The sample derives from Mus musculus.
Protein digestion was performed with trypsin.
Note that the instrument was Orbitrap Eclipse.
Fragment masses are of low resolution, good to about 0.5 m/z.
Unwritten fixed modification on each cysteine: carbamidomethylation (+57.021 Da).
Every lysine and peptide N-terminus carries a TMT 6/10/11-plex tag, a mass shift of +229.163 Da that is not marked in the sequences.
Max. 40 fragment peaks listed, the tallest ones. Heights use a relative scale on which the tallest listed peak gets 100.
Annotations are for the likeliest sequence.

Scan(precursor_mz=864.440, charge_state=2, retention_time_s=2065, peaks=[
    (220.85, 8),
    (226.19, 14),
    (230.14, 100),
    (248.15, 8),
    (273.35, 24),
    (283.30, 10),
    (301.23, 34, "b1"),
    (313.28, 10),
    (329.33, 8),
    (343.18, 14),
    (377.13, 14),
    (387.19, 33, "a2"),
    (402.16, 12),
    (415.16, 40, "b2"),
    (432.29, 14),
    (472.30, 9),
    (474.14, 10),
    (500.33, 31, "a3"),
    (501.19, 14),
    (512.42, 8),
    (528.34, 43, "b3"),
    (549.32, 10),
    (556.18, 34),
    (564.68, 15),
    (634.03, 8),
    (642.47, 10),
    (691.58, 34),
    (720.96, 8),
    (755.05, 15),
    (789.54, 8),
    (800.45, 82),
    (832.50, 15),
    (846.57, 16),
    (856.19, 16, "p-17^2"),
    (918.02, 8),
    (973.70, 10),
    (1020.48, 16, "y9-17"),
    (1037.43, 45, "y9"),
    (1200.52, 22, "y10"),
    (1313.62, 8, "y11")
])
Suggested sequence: ANIYPQGFVSCSR
P(correct): 90%
Matched intensity: 35% | Backbone bonds with an ion: 4 of 12 | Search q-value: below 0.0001 | Taxon: Mus musculus | Neutral mass: 1726.865 Da | Residues whose order the peaks leave open: P5-R13